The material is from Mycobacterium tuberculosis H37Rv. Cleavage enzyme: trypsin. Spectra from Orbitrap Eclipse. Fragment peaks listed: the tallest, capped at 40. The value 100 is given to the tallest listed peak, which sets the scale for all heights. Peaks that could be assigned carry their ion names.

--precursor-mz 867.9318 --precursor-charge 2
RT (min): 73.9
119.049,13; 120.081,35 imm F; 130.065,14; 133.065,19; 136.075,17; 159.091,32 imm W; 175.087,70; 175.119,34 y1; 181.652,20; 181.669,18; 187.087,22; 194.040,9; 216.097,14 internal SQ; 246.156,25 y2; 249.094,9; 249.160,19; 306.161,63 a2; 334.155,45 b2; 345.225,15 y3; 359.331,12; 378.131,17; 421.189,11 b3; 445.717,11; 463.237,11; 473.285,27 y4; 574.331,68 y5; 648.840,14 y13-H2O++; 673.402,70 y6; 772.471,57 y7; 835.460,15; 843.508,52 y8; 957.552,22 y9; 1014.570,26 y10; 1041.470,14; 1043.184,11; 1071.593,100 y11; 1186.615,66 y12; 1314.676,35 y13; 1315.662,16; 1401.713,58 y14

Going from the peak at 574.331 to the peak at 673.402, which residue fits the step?
The peaks are 99.071 apart, matching valine (V) with residue mass 99.068.

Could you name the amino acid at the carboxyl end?
Arginine, i.e. R.

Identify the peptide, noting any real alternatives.
FWSQDGGNAVVTQVAR
Confidence: 0.99
Could also be: nothing close

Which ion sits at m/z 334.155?
That peak, m/z 334.155, is b2: the first 2 residues (FW), charge 1+.

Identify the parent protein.
Putative lipoprotein LppW (lppW, P9WK67), residues 162 to 177.

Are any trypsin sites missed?
No missed cleavages.